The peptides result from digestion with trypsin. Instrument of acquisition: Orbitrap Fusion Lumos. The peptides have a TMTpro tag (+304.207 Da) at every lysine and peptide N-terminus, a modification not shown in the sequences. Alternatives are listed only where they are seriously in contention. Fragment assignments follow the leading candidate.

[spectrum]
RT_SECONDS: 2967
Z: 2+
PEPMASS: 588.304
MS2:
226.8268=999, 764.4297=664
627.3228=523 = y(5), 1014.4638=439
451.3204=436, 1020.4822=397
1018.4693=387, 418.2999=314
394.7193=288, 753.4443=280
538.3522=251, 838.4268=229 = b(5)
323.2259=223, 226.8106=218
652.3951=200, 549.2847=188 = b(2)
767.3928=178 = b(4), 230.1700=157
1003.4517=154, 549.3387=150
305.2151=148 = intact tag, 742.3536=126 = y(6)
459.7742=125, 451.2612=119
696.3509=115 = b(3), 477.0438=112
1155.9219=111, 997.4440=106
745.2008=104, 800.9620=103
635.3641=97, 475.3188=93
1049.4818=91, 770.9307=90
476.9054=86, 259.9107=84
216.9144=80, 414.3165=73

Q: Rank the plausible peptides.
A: EDFAAYR
How sure: almost certain
Other candidates: none found

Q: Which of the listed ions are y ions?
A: y5 and y6.

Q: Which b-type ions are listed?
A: b2, b3, b4 and b5.

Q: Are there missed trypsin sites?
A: Zero.

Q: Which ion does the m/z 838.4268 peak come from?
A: The peak at m/z 838.4268 is b(5): the first 5 residues (EDFAA), charge 1+.